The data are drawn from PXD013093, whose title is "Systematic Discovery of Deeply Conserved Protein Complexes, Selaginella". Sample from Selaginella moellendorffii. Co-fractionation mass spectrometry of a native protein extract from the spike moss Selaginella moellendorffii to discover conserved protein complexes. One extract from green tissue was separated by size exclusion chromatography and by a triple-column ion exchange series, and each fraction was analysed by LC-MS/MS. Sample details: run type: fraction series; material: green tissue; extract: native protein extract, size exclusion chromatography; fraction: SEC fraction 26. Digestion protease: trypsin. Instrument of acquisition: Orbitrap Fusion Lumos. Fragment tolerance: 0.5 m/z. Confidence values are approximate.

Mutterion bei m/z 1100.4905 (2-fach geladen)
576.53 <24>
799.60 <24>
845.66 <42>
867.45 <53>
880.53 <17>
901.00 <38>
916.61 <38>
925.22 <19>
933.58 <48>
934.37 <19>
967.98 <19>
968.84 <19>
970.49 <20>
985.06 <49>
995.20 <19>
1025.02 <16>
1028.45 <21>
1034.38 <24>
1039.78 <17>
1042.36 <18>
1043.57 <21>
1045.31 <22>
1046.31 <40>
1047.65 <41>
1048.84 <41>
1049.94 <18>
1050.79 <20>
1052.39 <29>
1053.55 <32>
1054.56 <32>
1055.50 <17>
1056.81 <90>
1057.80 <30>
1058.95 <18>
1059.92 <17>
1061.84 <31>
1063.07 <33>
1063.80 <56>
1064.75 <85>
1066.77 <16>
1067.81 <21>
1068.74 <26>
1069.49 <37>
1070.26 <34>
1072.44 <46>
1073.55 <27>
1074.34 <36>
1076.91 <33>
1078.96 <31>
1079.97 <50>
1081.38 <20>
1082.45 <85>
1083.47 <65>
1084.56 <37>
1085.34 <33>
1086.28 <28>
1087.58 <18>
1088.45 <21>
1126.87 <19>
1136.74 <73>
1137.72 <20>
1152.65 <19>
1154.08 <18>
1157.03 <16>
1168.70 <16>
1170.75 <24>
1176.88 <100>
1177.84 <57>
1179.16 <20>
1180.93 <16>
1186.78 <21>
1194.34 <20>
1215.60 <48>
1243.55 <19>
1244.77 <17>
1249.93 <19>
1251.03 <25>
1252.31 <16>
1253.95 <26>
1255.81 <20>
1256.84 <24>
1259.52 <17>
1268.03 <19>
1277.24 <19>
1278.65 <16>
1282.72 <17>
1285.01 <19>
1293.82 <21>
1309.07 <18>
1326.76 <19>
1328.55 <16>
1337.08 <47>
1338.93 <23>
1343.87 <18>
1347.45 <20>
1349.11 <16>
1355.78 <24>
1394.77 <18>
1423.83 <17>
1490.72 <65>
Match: GYNPTW[+31.9898]EAIGYAGPDPNSMK, 35%
Precursor neutral mass: 2198.966 Da
Fragment matches: 576.53 = y5, 845.66 = y8, 916.61 = y9, 1136.74 = y11, 1249.93 = y12, 1072.44 = y19²⁺, 880.53 = b7, 1064.75 = b9, 1355.78 = b12, 1047.65 = b9-NH3, 933.58 = b8-H2O or y17²⁺, 1137.72 = y11 isotope